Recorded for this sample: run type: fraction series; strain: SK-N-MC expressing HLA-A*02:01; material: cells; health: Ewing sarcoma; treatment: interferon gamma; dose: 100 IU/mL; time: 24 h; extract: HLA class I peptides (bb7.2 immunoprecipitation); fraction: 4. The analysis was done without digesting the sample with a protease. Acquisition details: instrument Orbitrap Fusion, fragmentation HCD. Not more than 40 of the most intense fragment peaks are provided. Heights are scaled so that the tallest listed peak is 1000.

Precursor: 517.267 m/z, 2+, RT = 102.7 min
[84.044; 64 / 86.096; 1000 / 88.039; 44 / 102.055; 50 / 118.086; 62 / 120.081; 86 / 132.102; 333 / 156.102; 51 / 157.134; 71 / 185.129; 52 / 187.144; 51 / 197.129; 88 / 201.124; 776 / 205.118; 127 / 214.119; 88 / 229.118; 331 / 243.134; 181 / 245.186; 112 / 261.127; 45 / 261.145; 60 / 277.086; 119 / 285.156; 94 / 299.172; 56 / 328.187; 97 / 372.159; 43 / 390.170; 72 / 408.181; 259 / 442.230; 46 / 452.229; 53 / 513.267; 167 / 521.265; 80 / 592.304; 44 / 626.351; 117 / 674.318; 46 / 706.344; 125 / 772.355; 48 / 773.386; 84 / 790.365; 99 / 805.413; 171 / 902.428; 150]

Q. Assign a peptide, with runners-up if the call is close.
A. DIVNAIM(ox)EL
Estimated probability: 0.99

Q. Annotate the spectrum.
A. y1 at 132.102 | y2 at 261.145 | y3 at 408.181 | y4 at 521.265 | y5 at 592.304 | y6 at 706.344 | y7 at 805.413 | b2 at 229.118 | b3 at 328.187 | b4 at 442.230 | b5 at 513.267 | b6 at 626.351 | b7 at 773.386 | b8 at 902.428 | y2-H2O at 243.134 | y3-H2O at 390.170 | a1 at 88.039 | a2 at 201.124 | internal-AI-CO at 157.134 | internal-AI at 185.129 | internal-VN at 214.119 | internal-IM(ox) at 261.127 | internal-M(ox)E at 277.086 | internal-VNA at 285.156 | internal-NAI at 299.172 | imm. E-H2O at 84.044 | imm. L/I at 86.096 | imm. E at 102.055

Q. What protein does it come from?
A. Nascent polypeptide-associated complex subunit alpha (NACA, Q13765), residues 205 to 213 (not unique: other genes encoding it, 3).

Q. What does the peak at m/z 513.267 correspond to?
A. The peak at m/z 513.267 is assigned to b5, which represents the first 5 residues (DIVNA), charge 1+.